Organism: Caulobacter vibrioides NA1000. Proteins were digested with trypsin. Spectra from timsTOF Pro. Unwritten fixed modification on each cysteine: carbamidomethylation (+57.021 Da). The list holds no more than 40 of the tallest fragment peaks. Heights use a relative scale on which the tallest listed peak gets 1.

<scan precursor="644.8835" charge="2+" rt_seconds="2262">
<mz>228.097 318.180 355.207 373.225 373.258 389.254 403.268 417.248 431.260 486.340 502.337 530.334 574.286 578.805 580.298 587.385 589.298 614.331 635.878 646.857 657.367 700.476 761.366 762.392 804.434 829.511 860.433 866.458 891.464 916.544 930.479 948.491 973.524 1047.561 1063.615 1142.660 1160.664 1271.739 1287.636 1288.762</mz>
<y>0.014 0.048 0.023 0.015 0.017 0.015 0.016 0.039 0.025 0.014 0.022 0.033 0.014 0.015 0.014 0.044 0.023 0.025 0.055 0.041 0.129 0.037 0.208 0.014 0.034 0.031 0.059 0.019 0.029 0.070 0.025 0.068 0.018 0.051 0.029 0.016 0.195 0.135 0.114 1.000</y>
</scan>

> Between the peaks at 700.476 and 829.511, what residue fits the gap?
The gap amounts to 129.035; the matching residue is glutamate (E) at residue mass 129.043.

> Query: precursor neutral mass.
With 1.00728 as the proton mass, (m/z − 1.00728) × 2 = 1287.752 Da.

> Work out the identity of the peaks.
- 373.258: y3
- 486.340: y4
- 587.385: y5
- 700.476: y6
- 829.511: y7
- 916.544: y8
- 1063.615: y9
- 1160.664: y10
- 373.225: b3
- 589.298: b5
- 1142.660: y10-18
- 355.207: b3-18
- 635.878: prec-18^2
- 1288.762: prec
- 574.286: internal PFSEI

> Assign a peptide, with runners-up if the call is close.
* KPFSEITIVVR: 99%

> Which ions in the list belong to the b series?
b3 and b5.

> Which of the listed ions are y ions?
y3, y4, y5, y6, y7, y8, y9 and y10.